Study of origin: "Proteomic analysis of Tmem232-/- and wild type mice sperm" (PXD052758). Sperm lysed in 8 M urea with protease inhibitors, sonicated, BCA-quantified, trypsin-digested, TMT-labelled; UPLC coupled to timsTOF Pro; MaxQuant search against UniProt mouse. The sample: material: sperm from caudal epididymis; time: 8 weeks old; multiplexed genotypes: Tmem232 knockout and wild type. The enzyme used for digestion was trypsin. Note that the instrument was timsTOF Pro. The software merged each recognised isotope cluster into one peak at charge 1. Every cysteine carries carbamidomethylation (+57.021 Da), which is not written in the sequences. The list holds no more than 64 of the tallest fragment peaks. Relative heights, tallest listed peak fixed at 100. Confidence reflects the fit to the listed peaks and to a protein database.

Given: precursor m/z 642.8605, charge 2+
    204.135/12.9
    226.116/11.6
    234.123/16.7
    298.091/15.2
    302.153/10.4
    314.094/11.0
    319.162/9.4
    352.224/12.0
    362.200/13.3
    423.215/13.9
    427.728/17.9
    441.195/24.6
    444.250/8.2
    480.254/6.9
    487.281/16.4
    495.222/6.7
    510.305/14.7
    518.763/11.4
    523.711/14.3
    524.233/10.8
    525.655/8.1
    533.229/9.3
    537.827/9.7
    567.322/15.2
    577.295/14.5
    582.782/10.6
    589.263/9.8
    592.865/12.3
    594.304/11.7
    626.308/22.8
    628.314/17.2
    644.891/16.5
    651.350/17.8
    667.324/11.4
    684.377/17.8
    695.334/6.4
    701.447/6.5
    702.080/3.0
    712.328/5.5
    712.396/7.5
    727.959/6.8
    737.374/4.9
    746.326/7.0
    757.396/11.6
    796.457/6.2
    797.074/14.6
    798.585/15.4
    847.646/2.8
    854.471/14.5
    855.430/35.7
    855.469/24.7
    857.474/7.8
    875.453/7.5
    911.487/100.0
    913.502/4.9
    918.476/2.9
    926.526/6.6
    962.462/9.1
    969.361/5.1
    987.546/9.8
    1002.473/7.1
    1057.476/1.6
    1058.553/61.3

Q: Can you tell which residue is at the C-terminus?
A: Lysine [K].

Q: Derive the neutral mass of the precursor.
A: It comes to 1283.706 Da, via (m/z − 1.00728) × 2.

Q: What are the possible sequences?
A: LLFGPLPDLDGK (prob. 0.99)

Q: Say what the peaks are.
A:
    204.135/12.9 y(2)
    226.116/11.6 unknown
    234.123/16.7 unknown
    298.091/15.2 unknown
    302.153/10.4 int. FGP
    314.094/11.0 unknown
    319.162/9.4 y(3)
    352.224/12.0 unknown
    362.200/13.3 unknown
    423.215/13.9 unknown
    427.728/17.9 unknown
    441.195/24.6 unknown
    444.250/8.2 unknown
    480.254/6.9 unknown
    487.281/16.4 unknown
    495.222/6.7 unknown
    510.305/14.7 b(5)-H2O
    518.763/11.4 unknown
    523.711/14.3 unknown
    524.233/10.8 unknown
    525.655/8.1 unknown
    533.229/9.3 unknown
    537.827/9.7 unknown
    567.322/15.2 unknown
    577.295/14.5 unknown
    582.782/10.6 unknown
    589.263/9.8 unknown
    592.865/12.3 unknown
    594.304/11.7 unknown
    626.308/22.8 y(6)-H2O
    628.314/17.2 unknown
    644.891/16.5 unknown
    651.350/17.8 unknown
    667.324/11.4 unknown
    684.377/17.8 unknown
    695.334/6.4 unknown
    701.447/6.5 unknown
    702.080/3.0 unknown
    712.328/5.5 unknown
    712.396/7.5 unknown
    727.959/6.8 unknown
    737.374/4.9 unknown
    746.326/7.0 unknown
    757.396/11.6 unknown
    796.457/6.2 unknown
    797.074/14.6 unknown
    798.585/15.4 unknown
    847.646/2.8 unknown
    854.471/14.5 y(8)
    855.430/35.7 unknown
    855.469/24.7 unknown
    857.474/7.8 unknown
    875.453/7.5 unknown
    911.487/100.0 y(9)
    913.502/4.9 unknown
    918.476/2.9 unknown
    926.526/6.6 unknown
    962.462/9.1 unknown
    969.361/5.1 unknown
    987.546/9.8 unknown
    1002.473/7.1 unknown
    1057.476/1.6 unknown
    1058.553/61.3 y(10)

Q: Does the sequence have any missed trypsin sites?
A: It has none.